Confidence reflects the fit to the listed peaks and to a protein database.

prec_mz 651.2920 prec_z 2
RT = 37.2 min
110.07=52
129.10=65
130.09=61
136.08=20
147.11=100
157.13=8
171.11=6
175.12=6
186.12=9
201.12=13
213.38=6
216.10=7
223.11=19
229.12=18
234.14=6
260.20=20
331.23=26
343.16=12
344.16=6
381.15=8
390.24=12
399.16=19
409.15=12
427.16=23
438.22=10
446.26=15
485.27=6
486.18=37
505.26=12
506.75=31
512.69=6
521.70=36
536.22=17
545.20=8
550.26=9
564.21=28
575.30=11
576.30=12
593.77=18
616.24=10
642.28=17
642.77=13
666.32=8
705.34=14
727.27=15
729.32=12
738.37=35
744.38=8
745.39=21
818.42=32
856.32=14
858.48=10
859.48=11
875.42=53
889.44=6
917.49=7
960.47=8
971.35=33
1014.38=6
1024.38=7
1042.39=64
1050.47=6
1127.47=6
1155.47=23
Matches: {"DSSHHYEDAIK": "99%"}
Mods: none
Formula: C55H80N16O21
Calculated monoisotopic mass: 1300.5684 Da
Error: +0.8 ppm
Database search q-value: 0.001
Precursor neutral mass: 1300.569 Da
Cleavage: one end was not made by the enzyme
Order not shown by the fragments: none
Peak assignments: 110.07: H immonium, 129.10: y1-H2O, 130.09: y1-NH3, 136.08: Y immonium, 147.11: y1, 260.20: y2, 331.23: y3, 399.16: a4, 409.15: b4-H2O, 427.16: b4, 438.22: y7²⁺, 446.26: y4, 486.18: b8²⁺, 506.75: y8²⁺, 512.69: b9-H2O²⁺, 521.70: b9²⁺, 536.22: a5, 545.20: internal HYED, 550.26: y9²⁺, 564.21: b5, 575.30: y5, 593.77: y10²⁺, 642.28: p-H2O²⁺, 642.77: p-NH3²⁺, 727.27: b6, 738.37: y6, 856.32: b7, 875.42: y7, 971.35: b8, 1014.38: a9, 1024.38: b9-H2O, 1042.39: b9, 1127.47: a10, 1155.47: b10

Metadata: Species of origin: Maribacter sp. MAR_2009_72. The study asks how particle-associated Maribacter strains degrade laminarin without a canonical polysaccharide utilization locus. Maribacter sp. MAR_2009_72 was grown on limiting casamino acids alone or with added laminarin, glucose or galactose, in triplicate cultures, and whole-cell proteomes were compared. Sample details: strain: MAR_2009_72 (DSM 29384); material: cells; medium: HaHa_100V with 0.3 g/L casamino acids; treatment: galactose; dose: 2 g/L; time: harvest at OD600 0.25. Cleavage enzyme: trypsin. The peptide ions were fragmented by HCD; the mass spectrometer was Q Exactive HF.